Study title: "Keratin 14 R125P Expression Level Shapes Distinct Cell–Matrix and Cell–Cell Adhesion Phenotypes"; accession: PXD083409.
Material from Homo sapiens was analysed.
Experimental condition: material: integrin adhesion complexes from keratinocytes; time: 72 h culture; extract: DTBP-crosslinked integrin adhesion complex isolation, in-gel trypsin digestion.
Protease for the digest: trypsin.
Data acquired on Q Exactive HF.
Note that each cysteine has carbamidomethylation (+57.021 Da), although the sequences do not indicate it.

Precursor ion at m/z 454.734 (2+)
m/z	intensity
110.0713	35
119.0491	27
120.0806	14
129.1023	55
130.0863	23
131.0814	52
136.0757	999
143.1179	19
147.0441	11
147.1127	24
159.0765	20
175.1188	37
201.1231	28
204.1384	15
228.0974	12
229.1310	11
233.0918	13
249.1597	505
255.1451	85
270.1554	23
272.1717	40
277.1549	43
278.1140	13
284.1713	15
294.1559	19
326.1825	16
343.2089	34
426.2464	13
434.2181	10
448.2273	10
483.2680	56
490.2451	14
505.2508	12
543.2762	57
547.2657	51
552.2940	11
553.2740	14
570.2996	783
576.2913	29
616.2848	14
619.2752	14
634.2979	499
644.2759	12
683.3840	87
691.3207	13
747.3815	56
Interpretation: YNISFHK [90%]
Theoretical neutral mass: 907.4552 Da
Bond coverage: 3 of 6
From protein: Carbohydrate sulfotransferase 11 (CHST11, Q9NPF2)
Measured neutral mass: 907.453 Da
Stretches of unproven order: Y1-N2, I3-F5
Identified fragments: 110.0713 (imm H), 120.0806 (imm F), 129.1023 (y1-H2O), 130.0863 (y1-NH3), 136.0757 (imm Y), 147.1127 (y1), 278.1140 (b2), 284.1713 (y2)